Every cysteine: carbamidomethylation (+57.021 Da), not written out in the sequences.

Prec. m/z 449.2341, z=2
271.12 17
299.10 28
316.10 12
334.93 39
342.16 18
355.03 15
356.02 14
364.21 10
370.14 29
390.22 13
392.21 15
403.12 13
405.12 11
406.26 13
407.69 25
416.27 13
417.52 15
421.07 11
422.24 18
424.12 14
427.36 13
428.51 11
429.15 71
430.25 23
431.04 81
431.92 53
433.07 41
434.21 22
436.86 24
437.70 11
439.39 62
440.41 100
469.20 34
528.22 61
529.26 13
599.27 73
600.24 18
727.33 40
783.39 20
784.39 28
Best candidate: LGGAAVLCH (prob. 0.99)
Modified residues: only the fixed ones
Precursor mass error: -0.2 ppm
Species: Mus musculus
Observed mass: 896.454 Da
Cleavage: one end was not made by the enzyme
Residues whose order the peaks leave open: G3-A4, C8-H9
Peak annotations: 271.12: a4, 299.10: b4, 316.10: y2, 342.16: a5, 364.21: y7++, 370.14: b5, 429.15: y3, 430.25: y3 isotope, 440.41: precursor-H2O++, 469.20: b6, 528.22: y4, 529.26: y4 isotope, 599.27: y5, 600.24: y5 isotope, 727.33: y7, 784.39: y8

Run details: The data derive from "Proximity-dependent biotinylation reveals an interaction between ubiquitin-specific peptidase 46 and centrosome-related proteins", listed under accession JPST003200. The sample was obtained from Mus musculus. The peptides come from proteins digested with trypsin. Low-resolution MS/MS; allow 0.5 m/z on fragment masses.